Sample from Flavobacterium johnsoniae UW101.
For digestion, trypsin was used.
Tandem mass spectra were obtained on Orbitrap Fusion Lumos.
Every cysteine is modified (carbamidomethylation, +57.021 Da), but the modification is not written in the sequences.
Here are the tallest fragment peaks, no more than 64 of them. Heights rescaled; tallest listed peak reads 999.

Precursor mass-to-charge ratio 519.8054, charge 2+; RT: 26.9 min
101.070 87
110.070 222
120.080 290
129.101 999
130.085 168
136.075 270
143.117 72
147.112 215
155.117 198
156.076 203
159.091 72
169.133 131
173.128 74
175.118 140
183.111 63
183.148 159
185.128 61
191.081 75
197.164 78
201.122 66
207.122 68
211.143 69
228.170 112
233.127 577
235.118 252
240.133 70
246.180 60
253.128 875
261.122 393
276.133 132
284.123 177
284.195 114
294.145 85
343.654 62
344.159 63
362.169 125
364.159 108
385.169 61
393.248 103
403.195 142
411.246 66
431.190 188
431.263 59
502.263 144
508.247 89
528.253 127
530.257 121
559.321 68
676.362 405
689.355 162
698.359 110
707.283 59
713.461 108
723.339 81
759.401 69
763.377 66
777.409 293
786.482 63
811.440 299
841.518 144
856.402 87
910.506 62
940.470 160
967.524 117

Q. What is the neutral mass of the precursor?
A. That works out to 1037.596 Da: (m/z − 1.00728) × 2.

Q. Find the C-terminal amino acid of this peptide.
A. The residue is histidine (H).

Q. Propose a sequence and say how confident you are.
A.
* KVLAVFQPH, 99%

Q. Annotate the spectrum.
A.
y1: 156.076
y2: 253.128
y4: 528.253
y6: 698.359
y7: 811.440
y8: 910.506
b2: 228.170
b7: 786.482
y2-H2O: 235.118
y3-NH3: 364.159
b2-NH3: 211.143
int(VLA): 284.195
int(LAVF): 431.263
Q immonium: 101.070
H immonium: 110.070
F immonium: 120.080

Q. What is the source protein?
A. UDP-N-acetylmuramate--L-alanine ligase (murC, A5FIY4), residues 346 to 354.

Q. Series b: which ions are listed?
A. b2 and b7.